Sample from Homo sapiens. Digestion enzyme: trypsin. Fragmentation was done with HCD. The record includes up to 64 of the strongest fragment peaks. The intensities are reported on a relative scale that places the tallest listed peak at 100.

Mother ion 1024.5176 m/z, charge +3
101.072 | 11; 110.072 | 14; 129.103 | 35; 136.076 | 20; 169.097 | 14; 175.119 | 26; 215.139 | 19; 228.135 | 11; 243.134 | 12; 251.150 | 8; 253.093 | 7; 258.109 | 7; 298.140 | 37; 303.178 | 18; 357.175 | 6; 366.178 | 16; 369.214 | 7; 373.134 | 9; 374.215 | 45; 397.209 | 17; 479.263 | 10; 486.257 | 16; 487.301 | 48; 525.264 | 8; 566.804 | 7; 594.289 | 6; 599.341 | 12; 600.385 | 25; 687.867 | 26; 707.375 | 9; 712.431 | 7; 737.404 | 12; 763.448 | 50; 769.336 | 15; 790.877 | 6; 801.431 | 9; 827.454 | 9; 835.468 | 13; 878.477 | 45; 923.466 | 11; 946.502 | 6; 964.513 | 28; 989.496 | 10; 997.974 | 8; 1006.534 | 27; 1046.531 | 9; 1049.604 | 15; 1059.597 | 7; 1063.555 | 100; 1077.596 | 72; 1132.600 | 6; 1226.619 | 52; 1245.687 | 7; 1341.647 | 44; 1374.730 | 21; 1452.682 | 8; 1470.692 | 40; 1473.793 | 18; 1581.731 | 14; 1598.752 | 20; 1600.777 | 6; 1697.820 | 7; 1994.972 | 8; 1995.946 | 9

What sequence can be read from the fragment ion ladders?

The neutral mass calculated from the precursor m/z 1024.5176 and charge 3+ is 3070.531 Da.

For the y series, read from the C-terminus and start from water plus a proton (19.018):
y1 175.119: +156.101 = R
y2 303.178: +128.059 = Q
y3 374.215: +71.037 = A
y4 487.301: +113.086 = L/I
y5 600.385: +113.084 = L/I
y6 763.448: +163.063 = Y
y7 878.477: +115.029 = D
y8 1006.534: +128.057 = Q
y9 1063.555: +57.021 = G
y10 1226.619: +163.064 = Y
y11 1341.647: +115.028 = D
y12 1470.692: +129.045 = E
y13 1598.752: +128.060 = Q
y14 1697.820: +99.068 = V
Difference between MH+ and the last y ion: 1373.72 = residues not identified by this step

The b series goes from the N-terminus, and its starting value is a proton (1.007):
b2 243.134: +242.127 = possibly E + L/I, or K + N
b4 486.257: +243.123 = possibly D + K, or R + S
b5 599.341: +113.084 = L/I
b6 712.431: +113.090 = L/I
b7 827.454: +115.023 = D
b8 964.513: +137.059 = H
b9 1077.596: +113.083 = L/I
b11 1245.687: +168.091 = possibly A + P
b12 1374.730: +129.043 = E
b13 1473.793: +99.063 = V

These singly charged ions give only part of the sequence: [242.127 Da][243.123 Da]LLDHL[168.091 Da]EVQEDYGQDYLLAQR. Any L could be I.

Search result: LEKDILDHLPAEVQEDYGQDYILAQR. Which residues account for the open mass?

- LE: calculated 242.127, observed 242.127
- KD: calculated 243.122, observed 243.123
- PA: calculated 168.090, observed 168.091
Calculated mass 3070.525 Da; observed 3070.531 Da.

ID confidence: confident, 99%
Ions assigned: [(1063.555, "y9"), (1077.596, "b9"), (1226.619, "y10"), (763.448, "y6"), (487.301, "y4"), (878.477, "y7"), (374.215, "y3"), (1341.647, "y11"), (1470.692, "y12"), (298.140, "int PAE"), (964.513, "b8"), (1006.534, "y8"), (175.119, "y1"), (687.867, "b12 2+"), (600.385, "y5"), (1374.730, "b12"), (136.076, "imm(Y)"), (1598.752, "y13"), (215.139, "a2"), (303.178, "y2"), (1473.793, "b13"), (397.209, "int PAEV"), (366.178, "int LDH"), (486.257, "b4"), (1049.604, "a9"), (169.097, "int PA"), (110.072, "imm(H)"), (1581.731, "y13-NH3"), (737.404, "b13 2+"), (243.134, "b2"), (599.341, "b5"), (228.135, "int VQ"), (923.466, "b16 2+"), (101.072, "imm(Q)"), (479.263, "int ILDH"), (1046.531, "y9-NH3"), (373.134, "int QED"), (801.431, "b14 2+"), (827.454, "b7"), (1452.682, "y12-H2O"), (251.150, "int HL"), (997.974, "y17 2+"), (1245.687, "b11"), (258.109, "int QE"), (1697.820, "y14"), (253.093, "int DH"), (712.431, "b6"), (790.877, "y13-H2O 2+"), (357.175, "int EVQ"), (946.502, "b8-H2O")]